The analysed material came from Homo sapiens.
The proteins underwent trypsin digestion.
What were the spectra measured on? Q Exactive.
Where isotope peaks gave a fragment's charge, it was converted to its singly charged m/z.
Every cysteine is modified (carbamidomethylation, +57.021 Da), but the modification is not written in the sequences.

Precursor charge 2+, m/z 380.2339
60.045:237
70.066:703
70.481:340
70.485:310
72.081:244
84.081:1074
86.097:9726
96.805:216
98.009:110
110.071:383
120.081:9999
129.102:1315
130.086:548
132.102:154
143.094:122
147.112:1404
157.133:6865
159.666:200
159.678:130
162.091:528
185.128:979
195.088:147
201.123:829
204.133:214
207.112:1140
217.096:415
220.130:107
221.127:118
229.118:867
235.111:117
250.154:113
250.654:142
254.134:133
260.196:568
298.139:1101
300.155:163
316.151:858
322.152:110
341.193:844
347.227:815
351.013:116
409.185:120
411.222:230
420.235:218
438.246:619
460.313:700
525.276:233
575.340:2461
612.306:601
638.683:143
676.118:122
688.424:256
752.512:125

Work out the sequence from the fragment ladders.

The precursor appears at m/z 380.2339 with charge 2+; its neutral mass is 758.453 Da.

Reading from the C-terminal end, the y series starts at water plus a proton (19.018):
y1 147.112: +128.094 = K
y2 260.196: +113.084 = L/I
y3 347.227: +87.031 = S
y4 460.313: +113.086 = L/I
y5 575.340: +115.027 = D
y6 688.424: +113.084 = L/I
Last y ion to whole peptide (MH+): 71.04 = A

b series | from N-terminus | start H+ (1.007):
b2 185.128: +184.121 = perhaps A + L/I (order unknown)
b3 300.155: +115.027 = D

The matched peptide is ALDLSLK, calculated mass 758.454 Da. Telling L from I takes more than these masses.

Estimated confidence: highly likely
Assigned peaks: Imm-S 60.045 | Imm-K-NH3 84.081 | Imm-L/I 86.097 | y1-H2O 129.102 | y1-NH3 130.086 | y1 147.112 | a2 157.133 | b2 185.128 | internal LS 201.123 | internal LD 229.118 | y2 260.196 | internal DLS-H2O 298.139 | b3 300.155 | internal DLS 316.151 | y3 347.227 | y4 460.313 | y5 575.340 | y6 688.424